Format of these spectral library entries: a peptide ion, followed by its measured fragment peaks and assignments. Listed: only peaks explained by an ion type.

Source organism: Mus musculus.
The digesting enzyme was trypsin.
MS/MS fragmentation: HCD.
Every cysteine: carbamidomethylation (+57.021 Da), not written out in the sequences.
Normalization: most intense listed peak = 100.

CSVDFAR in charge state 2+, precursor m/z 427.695
* 72.0814/34% immonium V
* 112.0874/6% immonium R-NH3
* 120.0809/100% immonium F
* 133.0428/20% a1
* 158.0923/13% y1-NH3
* 175.1188/75% y1
* 220.0749/17% a2
* 230.0610/6% b2-H2O
* 246.1558/8% y2
* 248.0702/8% b2
* 329.1286/7% b3-H2O
* 393.2233/19% y3
* 508.2520/17% y4
* 607.3186/10% y5
ID confidence: 0.99

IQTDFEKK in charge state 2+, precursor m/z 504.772
* 74.0607/15% immonium T
* 84.0449/14% immonium E-H2O
* 84.0813/30% immonium K-NH3
* 86.0970/100% immonium L/I
* 101.0711/12% immonium Q
* 102.0553/16% immonium E
* 120.0814/14% immonium F
* 129.1024/62% y1-H2O
* 130.0865/16% y1-NH3
* 147.1127/36% y1
* 225.1233/17% b2-NH3
* 242.1496/19% b2
* 275.2079/15% y2
* 439.2262/8% y7-H2O^2
* 439.7168/14% y7-NH3^2
* 551.3167/8% y4
* 767.3907/23% y6
ID confidence: 0.90

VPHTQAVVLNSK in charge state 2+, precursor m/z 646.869
* 110.0714/100% immonium H
* 129.1023/91% y1-H2O
* 130.0862/33% y1-NH3
* 147.1129/76% y1
* 169.1335/21% a2
* 197.1280/19% b2
* 234.1452/37% y2
* 334.1852/19% b3
* 348.1872/27% y3
* 461.2713/26% y4
* 539.8074/55% y10-H2O^2
* 548.8095/97% y10^2
* 588.3293/28% y11-H2O^2
* 597.3327/74% y11^2
* 858.5040/29% y8
* 959.5544/37% y9
ID confidence: 0.99

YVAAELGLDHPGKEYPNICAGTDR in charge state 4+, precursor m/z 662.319
* 235.1435/100% a2
* 263.1383/29% b2
* 272.1230/24% internal AAE
* 334.1764/8% b3
* 375.1679/10% internal YPN
* 448.2081/9% y4
* 502.2342/18% y9^2
* 504.2083/11% internal EYPN
* 519.2531/19% y5
* 679.2791/36% y6
* 789.3719/30% y14^2
* 792.3619/13% y7
* 795.3808/21% y22^3
* 857.9041/12% y15^2
* 906.4031/11% y8
* 915.4142/10% y16^2
* 1000.4685/32% y18^2
* 1003.4601/42% y9
* 1057.0073/12% y19^2
* 1166.5197/9% y10
* 1577.7334/9% y14
ID confidence: 0.99

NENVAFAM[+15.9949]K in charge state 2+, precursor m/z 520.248
* 72.0814/49% immonium V
* 84.0449/23% immonium E-H2O
* 84.0813/48% immonium K-NH3
* 87.0559/23% a1
* 102.0552/34% immonium E
* 120.0809/51% immonium F
* 129.1023/100% y1-H2O
* 130.0862/32% y1-NH3
* 147.1127/70% y1
* 216.0978/35% a2
* 226.0811/19% b2-H2O
* 244.0941/39% b2
* 358.1353/15% b3
* 365.1834/19% y3
* 512.2529/14% y4
* 583.2939/25% y5
ID confidence: 0.99

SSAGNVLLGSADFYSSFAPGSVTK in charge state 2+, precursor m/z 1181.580
* 243.1084/4% internal AGN
* 248.1598/5% y2
* 271.1393/5% internal GNV
* 341.1820/3% internal PGSV
* 342.1761/5% internal AGNV
* 347.2272/3% y3
* 399.1608/4% b5-H2O
* 400.1449/10% b5-NH3
* 417.1714/8% b5
* 434.2617/2% y4
* 442.2281/3% internal PGSVT
* 488.2461/6% a6
* 491.2829/3% y5
* 498.2284/10% b6-H2O
* 499.2142/17% b6-NH3
* 516.2401/21% b6
* 570.3262/5% y6-H2O
* 588.3340/100% y6
* 601.3312/4% a7
* 611.3124/6% b7-H2O
* 612.2987/14% b7-NH3
* 629.3232/11% b7
* 659.3708/25% y7
* 724.4008/4% b8-H2O
* 725.3851/7% b8-NH3
* 742.4093/7% b8
* 806.4400/8% y8
* 893.4715/10% y9
* 980.5021/17% y10
* 1143.5654/11% y11
* 1290.6329/10% y12
* 1405.6611/11% y13
* 1476.6991/11% y14
* 1563.7335/13% y15
* 1602.7341/4% y16-H2O
* 1620.7527/52% y16
* 1733.8383/27% y17
* 1846.9301/19% y18
ID confidence: 0.99